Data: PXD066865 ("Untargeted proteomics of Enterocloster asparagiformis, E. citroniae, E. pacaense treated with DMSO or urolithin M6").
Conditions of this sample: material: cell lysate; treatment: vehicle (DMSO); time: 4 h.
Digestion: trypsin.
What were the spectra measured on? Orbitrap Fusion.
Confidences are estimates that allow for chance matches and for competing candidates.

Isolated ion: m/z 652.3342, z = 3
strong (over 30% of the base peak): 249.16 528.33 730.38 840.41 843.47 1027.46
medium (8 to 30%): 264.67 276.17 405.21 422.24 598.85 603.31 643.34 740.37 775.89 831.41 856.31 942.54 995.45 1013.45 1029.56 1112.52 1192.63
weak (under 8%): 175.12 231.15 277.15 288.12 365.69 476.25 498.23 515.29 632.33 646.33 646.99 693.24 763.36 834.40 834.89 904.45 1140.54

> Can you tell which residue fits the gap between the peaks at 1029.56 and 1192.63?
The gap comes to 163.07. The residue that fits is tyrosine (Y), residue mass 163.06.

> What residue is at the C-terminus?
It is arginine (R).

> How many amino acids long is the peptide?
Its length is 17 residues.

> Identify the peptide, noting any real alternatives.
FKEASEAYSVLSDPQKR
Chance of being right: 0.99
Other possibilities: none close

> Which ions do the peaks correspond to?
| m/z | ion |
|---|---|
| 175.12 | y(1) |
| 264.67 | y(4)++ |
| 276.17 | b(2) |
| 288.12 | int EAS |
| 365.69 | y(6)++ |
| 405.21 | b(3) |
| 422.24 | y(7)++ |
| 476.25 | b(4) |
| 498.23 | b(9)-H2O++ |
| 515.29 | y(9)++ |
| 528.33 | y(4) |
| 603.31 | y(16)+++ |
| 632.33 | y(11)++ |
| 643.34 | y(5) |
| 646.33 | precursor-H2O+++ |
| 730.38 | y(6) |
| 740.37 | y(13)++ |
| 763.36 | b(7) |
| 775.89 | y(14)++ |
| 831.41 | y(15)-H2O++ |
| 840.41 | y(15)++ |
| 843.47 | y(7) |
| 904.45 | y(16)++ |
| 942.54 | y(8) |
| 995.45 | b(9)-H2O |
| 1013.45 | b(9) |
| 1029.56 | y(9) |
| 1112.52 | b(10) |
| 1192.63 | y(10) |